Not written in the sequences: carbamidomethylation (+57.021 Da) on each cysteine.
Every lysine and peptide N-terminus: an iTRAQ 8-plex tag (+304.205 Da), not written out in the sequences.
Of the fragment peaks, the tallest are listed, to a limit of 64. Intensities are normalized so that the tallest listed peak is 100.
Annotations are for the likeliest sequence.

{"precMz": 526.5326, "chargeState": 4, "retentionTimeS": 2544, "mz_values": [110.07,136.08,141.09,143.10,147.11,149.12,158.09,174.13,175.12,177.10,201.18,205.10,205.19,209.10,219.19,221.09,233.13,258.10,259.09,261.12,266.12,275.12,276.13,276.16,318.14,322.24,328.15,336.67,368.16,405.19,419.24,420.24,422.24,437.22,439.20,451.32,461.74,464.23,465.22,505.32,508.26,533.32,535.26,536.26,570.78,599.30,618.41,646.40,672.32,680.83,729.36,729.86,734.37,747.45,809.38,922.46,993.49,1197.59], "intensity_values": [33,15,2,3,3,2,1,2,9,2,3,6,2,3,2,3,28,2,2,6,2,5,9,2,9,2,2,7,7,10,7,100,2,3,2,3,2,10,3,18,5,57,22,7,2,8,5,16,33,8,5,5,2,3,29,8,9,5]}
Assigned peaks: 175.12 is y1 +R, 276.16 is y2 +T, 464.23 is y4 +GM, 535.26 is y5 +A, 672.32 is y6 +H, 336.67 is y6++, 809.38 is y7 +H, 405.19 is y7++, 922.46 is y8 +I, 461.74 is y8++, 993.49 is y9 +A, 570.78 is y10++ +F, 1197.59 is y11 +G, 599.30 is y11++, 680.83 is y12++ +Y, 729.36 is y13++ +P, 420.24 is b1 +D, 533.32 is b2 +L, 646.40 is b3 +L, 158.09 is y1-NH3, 328.15 is y6-NH3++, 505.32 is a2, 618.41 is a3, 177.10 is internal GF-CO, 205.10 is internal GF, 209.10 is internal HA, 221.09 is internal YG, 233.13 is internal PY-CO, 261.12 is internal PY, 266.12 is internal HAG, 275.12 is internal HH, 276.13 is internal GFA, 318.14 is internal PYG, 368.16 is internal YGF, 110.07 is immonium H, 136.08 is immonium Y, 729.86 is y13++ isotope
Putative peptide: DLLPYGFAIHHAGMTR
Confidence in the match: 99%
Calculated monoisotopic mass: 2102.1038 Da; Error: -1.2 ppm; Explained intensity: 89%; Residues the ladder does not order: G13-M14

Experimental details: The peptides result from digestion with trypsin. For these measurements the instrument was Q Exactive.